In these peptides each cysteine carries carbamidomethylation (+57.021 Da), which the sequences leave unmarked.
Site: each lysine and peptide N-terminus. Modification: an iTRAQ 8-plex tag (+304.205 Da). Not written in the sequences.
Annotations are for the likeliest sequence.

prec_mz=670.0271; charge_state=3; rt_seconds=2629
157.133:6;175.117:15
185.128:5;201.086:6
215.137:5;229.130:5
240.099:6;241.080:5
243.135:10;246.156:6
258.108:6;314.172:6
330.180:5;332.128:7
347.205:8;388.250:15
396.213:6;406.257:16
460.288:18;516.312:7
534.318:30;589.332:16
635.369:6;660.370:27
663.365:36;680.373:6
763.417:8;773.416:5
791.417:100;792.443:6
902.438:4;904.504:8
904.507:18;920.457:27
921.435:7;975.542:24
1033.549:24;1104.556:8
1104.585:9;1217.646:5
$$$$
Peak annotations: 157.133 int(LA-CO), 175.117 y1, 185.128 int(LA), 201.086 int(AE), 215.137 int(LT), 229.130 y2-NH3, 240.099 int(QE-H2O), 243.135 int(LE), 246.156 y2, 258.108 int(QE), 314.172 int(ALE), 330.180 y3-NH3, 332.128 int(EMA), 347.205 y3, 396.213 y7++, 406.257 b1, 460.288 y4, 516.312 b2-H2O, 534.318 b2, 589.332 y5, 635.369 a3, 660.370 y6, 663.365 b3, 773.416 b4-H2O, 791.417 b4, 902.438 y8-H2O, 904.504 b5, 920.457 y8, 975.542 b6, 1033.549 y9, 1104.585 y10, 1217.646 b8
ID: TQEQLALEMAELTAR (confidence 99%)
Precursor mass error: -0.9 ppm; Share of listed intensity explained: 87%; Cleavages seen: 14 of 14; Source protein: FERM domain-containing protein (MSN, A0ABI7X2K5); Observed mass: 2007.059 Da

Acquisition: Species: Felis catus. Recorded for this sample: time: 7 days post-infection. Proteins were cut into peptides with trypsin. The mass spectrometer used for acquisition was TripleTOF 5600.